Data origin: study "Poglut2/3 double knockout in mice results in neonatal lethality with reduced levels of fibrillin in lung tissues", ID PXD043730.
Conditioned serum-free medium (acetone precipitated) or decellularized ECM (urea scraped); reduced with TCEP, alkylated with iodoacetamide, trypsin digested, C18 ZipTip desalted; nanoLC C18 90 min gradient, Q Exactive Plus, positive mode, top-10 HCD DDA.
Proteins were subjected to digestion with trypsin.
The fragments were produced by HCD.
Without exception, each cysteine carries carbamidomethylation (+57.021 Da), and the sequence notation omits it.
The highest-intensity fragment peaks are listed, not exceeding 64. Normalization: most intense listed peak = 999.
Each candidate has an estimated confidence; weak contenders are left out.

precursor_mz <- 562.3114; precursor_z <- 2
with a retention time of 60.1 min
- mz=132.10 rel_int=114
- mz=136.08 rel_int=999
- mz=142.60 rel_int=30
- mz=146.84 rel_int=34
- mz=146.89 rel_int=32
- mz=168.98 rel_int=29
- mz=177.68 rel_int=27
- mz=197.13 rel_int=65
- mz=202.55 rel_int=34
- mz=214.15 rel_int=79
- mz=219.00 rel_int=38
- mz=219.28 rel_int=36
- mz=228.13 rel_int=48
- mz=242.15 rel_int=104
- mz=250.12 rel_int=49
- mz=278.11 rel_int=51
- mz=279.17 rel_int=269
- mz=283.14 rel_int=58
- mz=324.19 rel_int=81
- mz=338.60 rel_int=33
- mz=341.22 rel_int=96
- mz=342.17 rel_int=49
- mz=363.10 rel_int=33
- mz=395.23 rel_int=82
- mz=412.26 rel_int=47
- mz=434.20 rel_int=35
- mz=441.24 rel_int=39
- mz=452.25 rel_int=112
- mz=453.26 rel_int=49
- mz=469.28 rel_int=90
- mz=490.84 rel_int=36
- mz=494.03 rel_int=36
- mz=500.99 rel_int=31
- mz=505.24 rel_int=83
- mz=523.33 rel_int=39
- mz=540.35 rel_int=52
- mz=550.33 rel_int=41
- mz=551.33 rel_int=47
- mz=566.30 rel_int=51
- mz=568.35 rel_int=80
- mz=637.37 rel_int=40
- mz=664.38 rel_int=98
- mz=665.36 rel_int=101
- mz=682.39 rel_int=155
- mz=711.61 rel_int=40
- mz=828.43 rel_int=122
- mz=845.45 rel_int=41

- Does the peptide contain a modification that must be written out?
  No, none.

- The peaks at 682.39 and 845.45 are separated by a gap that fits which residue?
  Gap of 163.06 observed, consistent with residue mass 163.06 for tyrosine (Y).

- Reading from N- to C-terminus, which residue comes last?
  L/I, leucine or isoleucine.

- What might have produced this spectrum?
  QLVAGVNYFL (0.99)

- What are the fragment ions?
  132.10 [y1] | 136.08 [imm(Y)] | 214.15 [a2] | 228.13 [internal-VAG] | 242.15 [b2] | 250.12 [internal-NY-CO] | 278.11 [internal-NY] | 279.17 [y2] | 324.19 [b3-NH3] | 341.22 [b3] | 342.17 [internal-AGVN] | 395.23 [b4-NH3] | 412.26 [b4] | 434.20 [internal-GVNY] | 452.25 [b5-NH3] | 469.28 [b5] | 540.35 [a6] | 550.33 [b6-H2O] | 551.33 [b6-NH3] | 568.35 [b6] | 664.38 [b7-H2O] | 665.36 [b7-NH3] | 682.39 [b7] | 828.43 [b8-NH3] | 845.45 [b8]

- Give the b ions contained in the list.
  b2, b3, b4, b5, b6, b7 and b8.

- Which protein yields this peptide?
  Cystatin-C (Cst3, P21460), residues 75 to 84.